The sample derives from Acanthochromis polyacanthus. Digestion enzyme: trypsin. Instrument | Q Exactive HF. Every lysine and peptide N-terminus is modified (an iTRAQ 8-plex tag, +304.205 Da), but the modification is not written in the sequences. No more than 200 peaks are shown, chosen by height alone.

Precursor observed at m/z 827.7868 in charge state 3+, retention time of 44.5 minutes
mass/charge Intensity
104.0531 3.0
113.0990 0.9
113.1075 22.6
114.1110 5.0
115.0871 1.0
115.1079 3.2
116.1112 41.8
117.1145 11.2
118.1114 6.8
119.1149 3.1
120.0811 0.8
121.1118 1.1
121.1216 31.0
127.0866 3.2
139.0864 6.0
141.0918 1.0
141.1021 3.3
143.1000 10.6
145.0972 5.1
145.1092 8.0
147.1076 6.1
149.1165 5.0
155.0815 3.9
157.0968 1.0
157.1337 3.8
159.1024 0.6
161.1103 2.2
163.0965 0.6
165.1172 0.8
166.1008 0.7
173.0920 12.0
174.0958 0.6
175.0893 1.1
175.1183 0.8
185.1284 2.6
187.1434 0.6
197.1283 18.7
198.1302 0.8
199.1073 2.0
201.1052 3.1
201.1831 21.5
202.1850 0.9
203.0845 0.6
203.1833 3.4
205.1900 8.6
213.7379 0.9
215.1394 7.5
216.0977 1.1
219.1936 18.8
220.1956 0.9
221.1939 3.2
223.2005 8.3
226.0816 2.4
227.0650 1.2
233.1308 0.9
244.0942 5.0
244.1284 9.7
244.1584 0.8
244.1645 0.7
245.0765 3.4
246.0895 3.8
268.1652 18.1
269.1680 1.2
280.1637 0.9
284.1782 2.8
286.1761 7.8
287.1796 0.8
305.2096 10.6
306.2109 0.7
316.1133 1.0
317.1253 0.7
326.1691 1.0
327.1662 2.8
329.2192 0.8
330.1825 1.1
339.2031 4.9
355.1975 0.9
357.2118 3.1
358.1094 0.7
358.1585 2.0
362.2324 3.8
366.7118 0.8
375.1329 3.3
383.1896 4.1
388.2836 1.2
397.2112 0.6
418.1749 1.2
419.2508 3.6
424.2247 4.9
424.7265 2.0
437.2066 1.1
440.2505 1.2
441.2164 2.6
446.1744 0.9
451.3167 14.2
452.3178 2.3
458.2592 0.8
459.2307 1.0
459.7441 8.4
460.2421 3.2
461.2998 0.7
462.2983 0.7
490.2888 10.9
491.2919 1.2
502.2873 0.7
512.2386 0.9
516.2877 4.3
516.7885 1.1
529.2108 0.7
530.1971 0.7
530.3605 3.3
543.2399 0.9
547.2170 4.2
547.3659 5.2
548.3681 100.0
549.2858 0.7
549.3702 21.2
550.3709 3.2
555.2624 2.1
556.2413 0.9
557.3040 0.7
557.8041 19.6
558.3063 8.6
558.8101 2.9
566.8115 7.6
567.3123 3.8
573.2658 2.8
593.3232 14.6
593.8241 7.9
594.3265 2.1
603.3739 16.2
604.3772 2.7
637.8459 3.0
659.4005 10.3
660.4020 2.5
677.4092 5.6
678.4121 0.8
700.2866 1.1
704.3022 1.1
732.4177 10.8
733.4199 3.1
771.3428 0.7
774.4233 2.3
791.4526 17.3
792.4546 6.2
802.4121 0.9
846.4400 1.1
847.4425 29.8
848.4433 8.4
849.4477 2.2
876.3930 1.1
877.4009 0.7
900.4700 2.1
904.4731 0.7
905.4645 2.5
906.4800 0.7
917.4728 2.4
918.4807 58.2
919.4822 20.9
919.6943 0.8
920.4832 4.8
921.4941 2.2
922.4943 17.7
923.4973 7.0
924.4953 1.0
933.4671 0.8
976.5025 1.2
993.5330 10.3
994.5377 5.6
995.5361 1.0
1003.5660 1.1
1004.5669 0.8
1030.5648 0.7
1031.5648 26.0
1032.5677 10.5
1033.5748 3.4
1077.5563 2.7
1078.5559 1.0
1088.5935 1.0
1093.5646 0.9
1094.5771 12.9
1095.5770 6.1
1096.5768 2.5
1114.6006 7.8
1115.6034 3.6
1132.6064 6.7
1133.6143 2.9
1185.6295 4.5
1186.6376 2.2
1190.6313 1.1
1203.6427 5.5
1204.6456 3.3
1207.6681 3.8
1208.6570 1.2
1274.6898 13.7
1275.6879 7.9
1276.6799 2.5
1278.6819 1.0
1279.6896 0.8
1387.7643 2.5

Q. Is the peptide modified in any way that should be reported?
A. No modification to report.

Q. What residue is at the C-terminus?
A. Lysine (K)

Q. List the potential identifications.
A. GGALEDAITAAITAMNEPK
Estimated confidence: 99%

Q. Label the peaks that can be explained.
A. 104.0531: immonium M; 113.1075: reporter ion; 114.1110: reporter ion; 115.1079: reporter ion; 116.1112: reporter ion; 117.1145: reporter ion; 118.1114: reporter ion; 119.1149: reporter ion; 121.1118: reporter ion; 121.1216: reporter ion; 145.0972: int TA-CO; 155.0815: int TA-H2O; 157.1337: int AL-CO; 173.0920: int TA; 174.0958: int TA M+1; 175.0893: int AM-CO; 185.1284: int AL; 187.1434: int IT-CO; 197.1283: int IT-H2O; 198.1302: int IT-H2O M+1; 203.0845: int AM; 215.1394: int IT; 227.0650: int ED-H2O; 244.1284: int TAA; 245.0765: int ED; 246.0895: int MN; 268.1652: int AIT-H2O; 269.1680: int AIT-H2O M+1; 286.1761: int AIT; 287.1796: int AIT M+1; 305.2096: tag ion; 306.2109: tag ion M+1; 316.1133: int EDA; 317.1253: int AMN; 357.2118: int AITA; 358.1585: int LED; 362.2324: b1; 375.1329: int MNE; 418.1749: int TAMN; 419.2508: b2; 451.3167: y1; 452.3178: y1 M+1; 462.2983: a3; 490.2888: b3; 491.2919: b3 M+1; 530.3605: y2-H2O; 548.3681: y2; 549.3702: y2 M+1; 550.3709: y2 M+2; 603.3739: b4; 604.3772: b4 M+1; 659.4005: y3-H2O; 660.4020: y3-H2O M+1; 677.4092: y3; 678.4121: y3 M+1; 732.4177: b5; 733.4199: b5 M+1; 774.4233: y4-NH3; 791.4526: y4; 792.4546: y4 M+1; 847.4425: b6; 848.4433: b6 M+1; 849.4477: b6 M+2; 900.4700: b7-H2O; 904.4731: y5-H2O; 905.4645: y5-NH3; 918.4807: b7; 919.4822: b7 M+1; 920.4832: b7 M+2; 921.4941: b7 M+3; 922.4943: y5; 923.4973: y5 M+1; 924.4953: y5 M+2; 976.5025: y6-NH3; 993.5330: y6; 994.5377: y6 M+1; 995.5361: y6 M+2; 1003.5660: a8; 1004.5669: a8 M+1; 1031.5648: b8; 1032.5677: b8 M+1; 1033.5748: b8 M+2; 1077.5563: y7-NH3; 1078.5559: y7-NH3 M+1; 1094.5771: y7; 1095.5770: y7 M+1; 1096.5768: y7 M+2; 1114.6006: b9-H2O; 1115.6034: b9-H2O M+1; 1132.6064: b9; 1133.6143: b9 M+1; 1185.6295: b10-H2O; 1186.6376: b10-H2O M+1; 1190.6313: y8-NH3; 1203.6427: b10; 1204.6456: b10 M+1; 1207.6681: y8; 1274.6898: b11; 1275.6879: b11 M+1; 1278.6819: y9; 1279.6896: y9 M+1; 1387.7643: b12

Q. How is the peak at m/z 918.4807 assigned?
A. That peak, m/z 918.4807, is b7: the first 7 residues (GGALEDA), charge 1+.

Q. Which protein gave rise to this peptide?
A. Heterochromatin protein 1-binding protein 3 (A0A3Q1EXL8), residues 313 to 331; it is shared, with other genes numbering 1.

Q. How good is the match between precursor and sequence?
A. The expected m/z is 827.7875, making the error -0.8 ppm.